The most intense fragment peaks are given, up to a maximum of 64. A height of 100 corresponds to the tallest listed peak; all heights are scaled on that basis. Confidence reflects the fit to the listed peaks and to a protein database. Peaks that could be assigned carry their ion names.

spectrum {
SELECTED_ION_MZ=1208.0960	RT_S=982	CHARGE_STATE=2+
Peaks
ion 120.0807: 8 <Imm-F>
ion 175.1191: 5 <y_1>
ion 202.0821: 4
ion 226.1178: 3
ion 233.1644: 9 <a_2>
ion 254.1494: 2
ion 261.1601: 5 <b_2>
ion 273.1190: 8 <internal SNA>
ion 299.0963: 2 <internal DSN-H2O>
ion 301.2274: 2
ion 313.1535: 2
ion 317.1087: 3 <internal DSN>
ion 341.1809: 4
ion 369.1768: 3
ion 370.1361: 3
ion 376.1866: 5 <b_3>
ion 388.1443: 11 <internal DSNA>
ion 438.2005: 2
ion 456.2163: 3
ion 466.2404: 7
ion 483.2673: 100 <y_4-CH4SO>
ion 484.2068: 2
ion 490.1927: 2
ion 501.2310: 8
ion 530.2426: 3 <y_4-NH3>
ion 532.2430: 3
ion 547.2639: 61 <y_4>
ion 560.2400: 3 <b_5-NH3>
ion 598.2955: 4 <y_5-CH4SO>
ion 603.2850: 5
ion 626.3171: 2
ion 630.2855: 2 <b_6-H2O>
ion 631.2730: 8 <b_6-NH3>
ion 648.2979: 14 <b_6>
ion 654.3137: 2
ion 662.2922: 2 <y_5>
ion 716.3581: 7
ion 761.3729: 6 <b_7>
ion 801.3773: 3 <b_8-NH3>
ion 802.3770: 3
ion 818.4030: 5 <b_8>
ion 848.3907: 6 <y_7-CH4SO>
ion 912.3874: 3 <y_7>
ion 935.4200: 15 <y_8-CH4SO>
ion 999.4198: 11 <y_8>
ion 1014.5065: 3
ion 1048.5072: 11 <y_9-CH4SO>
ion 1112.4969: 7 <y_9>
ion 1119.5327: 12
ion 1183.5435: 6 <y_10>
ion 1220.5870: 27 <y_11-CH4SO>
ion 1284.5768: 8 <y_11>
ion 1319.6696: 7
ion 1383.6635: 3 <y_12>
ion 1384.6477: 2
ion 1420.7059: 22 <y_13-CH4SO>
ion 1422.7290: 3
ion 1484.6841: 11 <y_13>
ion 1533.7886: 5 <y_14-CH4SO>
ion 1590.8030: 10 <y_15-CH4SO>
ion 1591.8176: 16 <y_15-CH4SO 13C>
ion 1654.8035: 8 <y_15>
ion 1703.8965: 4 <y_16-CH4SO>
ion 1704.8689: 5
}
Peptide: FLDSNALGLTVTALSSYDPQM(+15.99)R [99%]
PTMs: oxidation on M21; Formula: C105H167N27O36S; Calculated monoisotopic mass: 2414.1788 Da; Share of listed intensity explained: 82%; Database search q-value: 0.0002; Precursor neutral mass: 2414.177 Da; Residues whose order the peaks leave open: F1-L2, S4-A6, S16-Y17, P19-M21

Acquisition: The peptides result from digestion with trypsin. The instrument in this experiment was Orbitrap Fusion Lumos.